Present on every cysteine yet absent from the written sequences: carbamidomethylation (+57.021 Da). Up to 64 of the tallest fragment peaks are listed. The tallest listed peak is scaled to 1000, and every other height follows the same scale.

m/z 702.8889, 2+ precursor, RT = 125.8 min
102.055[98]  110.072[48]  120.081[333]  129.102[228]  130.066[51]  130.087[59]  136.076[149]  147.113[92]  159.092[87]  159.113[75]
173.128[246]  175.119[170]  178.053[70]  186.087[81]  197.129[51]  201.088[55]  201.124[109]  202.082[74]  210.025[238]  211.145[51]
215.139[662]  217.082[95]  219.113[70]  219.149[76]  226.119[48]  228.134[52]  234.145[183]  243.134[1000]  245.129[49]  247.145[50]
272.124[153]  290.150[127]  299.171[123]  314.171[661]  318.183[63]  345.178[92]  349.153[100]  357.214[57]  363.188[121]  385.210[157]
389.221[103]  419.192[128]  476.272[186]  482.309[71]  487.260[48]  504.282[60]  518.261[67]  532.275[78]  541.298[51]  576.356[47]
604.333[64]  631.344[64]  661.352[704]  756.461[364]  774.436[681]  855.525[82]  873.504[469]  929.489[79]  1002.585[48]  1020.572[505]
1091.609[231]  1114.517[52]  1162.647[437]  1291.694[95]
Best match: IEAAFVLGQLESK [confident, 99%]
PTMs: none
Molecular formula: C64H105N15O20
Precursor mass error: -2.0 ppm
Cleavages seen: 12 of 12
Neutral mass: 1403.763 Da
Matched peaks:
- b2, 243.13
- y6, 661.35
- y7, 774.44
- a2, 215.14
- b3, 314.17
- y9, 1020.57
- y8, 873.50
- y11, 1162.65
- immonium F, 120.08
- y10, 1091.61
- y1-H2O, 129.10
- y4, 476.27
- y2, 234.15
- b4, 385.21
- int EAA, 272.12
- int EAAF, 419.19
- int AAF, 290.15
- int LGQ, 299.17
- y3, 363.19
- int AAFV, 389.22
- immonium E, 102.06
- int ES, 217.08
- y12, 1291.69
- y3-H2O, 345.18
- y1, 147.11
- int GQ, 186.09
- b5, 532.28
- int FV-CO, 219.15
- int AF, 219.11
- b6, 631.34
- y5, 604.33
- int AFV, 318.18
- a5, 504.28
- y1-NH3, 130.09
- a4, 357.21
- int EA, 201.09
- int FV, 247.15

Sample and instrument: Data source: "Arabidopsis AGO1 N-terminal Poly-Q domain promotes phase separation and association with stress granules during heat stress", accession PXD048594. Sampled organism(s): Arabidopsis thaliana. Experimental condition: material: seedlings, GFP immunoprecipitate. Protein digestion was performed with trypsin. The mass spectrometer was Q Exactive Plus.